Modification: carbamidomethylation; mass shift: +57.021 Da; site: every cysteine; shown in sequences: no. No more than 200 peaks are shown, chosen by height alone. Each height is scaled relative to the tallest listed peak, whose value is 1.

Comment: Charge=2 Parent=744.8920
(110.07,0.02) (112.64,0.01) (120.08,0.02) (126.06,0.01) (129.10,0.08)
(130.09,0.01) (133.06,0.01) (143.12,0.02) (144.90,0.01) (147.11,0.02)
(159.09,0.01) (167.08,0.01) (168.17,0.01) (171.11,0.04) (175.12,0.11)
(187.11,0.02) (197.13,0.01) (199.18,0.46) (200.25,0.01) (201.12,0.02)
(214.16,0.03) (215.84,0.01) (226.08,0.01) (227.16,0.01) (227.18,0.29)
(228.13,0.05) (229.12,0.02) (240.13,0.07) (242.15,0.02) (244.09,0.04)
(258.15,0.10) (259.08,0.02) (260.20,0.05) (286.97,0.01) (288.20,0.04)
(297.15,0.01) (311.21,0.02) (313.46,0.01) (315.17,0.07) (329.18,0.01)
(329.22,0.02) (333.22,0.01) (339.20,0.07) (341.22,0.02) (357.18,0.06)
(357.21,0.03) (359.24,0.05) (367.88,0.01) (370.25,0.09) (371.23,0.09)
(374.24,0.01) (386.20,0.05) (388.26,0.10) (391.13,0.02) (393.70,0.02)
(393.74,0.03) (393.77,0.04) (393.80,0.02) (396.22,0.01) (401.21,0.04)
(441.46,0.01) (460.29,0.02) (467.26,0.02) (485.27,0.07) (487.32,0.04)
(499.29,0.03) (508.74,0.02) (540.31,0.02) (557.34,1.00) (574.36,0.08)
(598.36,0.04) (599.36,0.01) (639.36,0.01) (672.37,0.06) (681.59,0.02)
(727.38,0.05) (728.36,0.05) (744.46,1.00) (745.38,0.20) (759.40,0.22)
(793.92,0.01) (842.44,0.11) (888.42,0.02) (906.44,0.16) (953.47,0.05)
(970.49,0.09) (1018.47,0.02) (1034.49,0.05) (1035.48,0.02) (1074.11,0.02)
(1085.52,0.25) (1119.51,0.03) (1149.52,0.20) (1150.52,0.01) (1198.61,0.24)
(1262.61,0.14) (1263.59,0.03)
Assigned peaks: 175.12 is y1 +R, 288.20 is y2 +L, 359.24 is y3 +A, 460.29 is y4 +T, 557.34 is y5 +P, 672.37 is y6 +D, 759.40 is y7 +S, 906.44 is y8 +M(ox), 1034.49 is y9 +Q, 1149.52 is y10 +D, 1262.61 is y11 +L, 227.18 is b2 +LI, 540.31 is y5-NH3, 842.44 is y8-CH4SO, 888.42 is y8-H2O, 970.49 is y9-CH4SO, 508.74 is y9-H2O²⁺, 1085.52 is y10-CH4SO, 1198.61 is y11-CH4SO, 199.18 is a2, 201.12 is internal LD-CO, 229.12 is internal LD, 244.09 is internal DQ, 357.18 is internal LDQ, 391.13 is internal DQM(ox), 1150.52 is y10+i
Putative IDs:
#1 LILDQM(ox)SDPTALR, probability 99%
Modified residues: oxidation on M6
Chemical formula: C63H109N17O22S
Calculated monoisotopic mass: 1487.7654 Da
Share of listed intensity explained: 53%
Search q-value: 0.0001
From protein: Stress-induced-phosphoprotein 1 (G4VPU9)
Location: 283-295
Observed mass: 1487.769 Da
Order not fixed by the main ion series: none

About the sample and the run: The sample derives from Schistosoma mansoni. Sample conditions: material: esophageal fragment; time: adult, 45 days after mouse infection. The protein sample was treated with trypsin for digestion.